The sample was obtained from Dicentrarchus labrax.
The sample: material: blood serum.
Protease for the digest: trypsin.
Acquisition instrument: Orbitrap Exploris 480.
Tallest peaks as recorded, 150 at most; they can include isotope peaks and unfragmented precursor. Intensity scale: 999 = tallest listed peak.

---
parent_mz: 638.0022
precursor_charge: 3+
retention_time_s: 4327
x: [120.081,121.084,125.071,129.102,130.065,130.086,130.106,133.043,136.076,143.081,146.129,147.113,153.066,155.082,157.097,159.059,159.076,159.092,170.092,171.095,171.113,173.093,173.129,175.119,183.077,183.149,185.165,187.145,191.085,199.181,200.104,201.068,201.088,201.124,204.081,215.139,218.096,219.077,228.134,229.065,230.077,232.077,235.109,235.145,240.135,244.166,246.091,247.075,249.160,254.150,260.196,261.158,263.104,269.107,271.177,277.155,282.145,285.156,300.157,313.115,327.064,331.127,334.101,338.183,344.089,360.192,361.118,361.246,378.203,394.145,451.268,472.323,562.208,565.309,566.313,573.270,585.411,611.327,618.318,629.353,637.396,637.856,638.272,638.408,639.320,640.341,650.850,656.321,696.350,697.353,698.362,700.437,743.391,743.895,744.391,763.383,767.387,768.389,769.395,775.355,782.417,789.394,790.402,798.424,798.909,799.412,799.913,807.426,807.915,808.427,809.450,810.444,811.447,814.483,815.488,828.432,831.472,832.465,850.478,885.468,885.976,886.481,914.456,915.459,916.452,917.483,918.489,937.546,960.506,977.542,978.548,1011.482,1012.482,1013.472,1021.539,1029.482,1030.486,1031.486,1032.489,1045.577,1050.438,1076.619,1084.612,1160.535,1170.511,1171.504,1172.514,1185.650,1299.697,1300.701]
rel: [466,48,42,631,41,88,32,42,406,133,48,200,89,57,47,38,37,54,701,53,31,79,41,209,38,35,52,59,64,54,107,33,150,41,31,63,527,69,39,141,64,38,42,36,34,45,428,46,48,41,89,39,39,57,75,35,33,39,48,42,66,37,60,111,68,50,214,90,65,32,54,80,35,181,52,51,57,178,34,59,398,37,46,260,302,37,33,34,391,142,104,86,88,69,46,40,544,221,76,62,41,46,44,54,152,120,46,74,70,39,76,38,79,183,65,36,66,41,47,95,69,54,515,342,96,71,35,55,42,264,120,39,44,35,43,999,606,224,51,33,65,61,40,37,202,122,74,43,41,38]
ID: AAGVQWNTFKGLEYSLK (0.95)
PTMs: none | Molecular formula: C89H134N22O25 | Explained intensity: 20% | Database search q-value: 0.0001 | Precursor neutral mass: 1910.985 Da
Marked peaks: 147.113 y1, 260.196 y2, 809.450 y7, 937.546 y8, 1084.612 y9, 1185.650 y10, 1299.697 y11, 743.391 y12^2, 807.426 y13^2, 885.468 y15^2, 143.081 b2, 200.104 b3, 129.102 y1-H2O, 130.086 y1-NH3, 798.424 y13-H2O^2, 798.909 y13-NH3^2, 125.071 b2-H2O, 120.081 Imm-F, 136.076 Imm-Y, 159.092 Imm-W, 121.084 Imm-F+i, 130.106 y1-H2O+i, 743.895 y12^2+i, 744.391 y12^2+2i, 799.412 y13-NH3^2+i, 799.913 y13-NH3^2+2i, 885.976 y15^2+i, 886.481 y15^2+2i, 1300.701 y11+i
Probably mixed in: NMDFAMNLYR, charge 2, m/z 637.79; its peaks: 175.119 y1, 246.091 b2, 338.183 y2, 361.118 b3, 451.268 y3, 565.309 y4, 696.350 y5, 767.387 y6, 914.456 y7, 1029.482 y8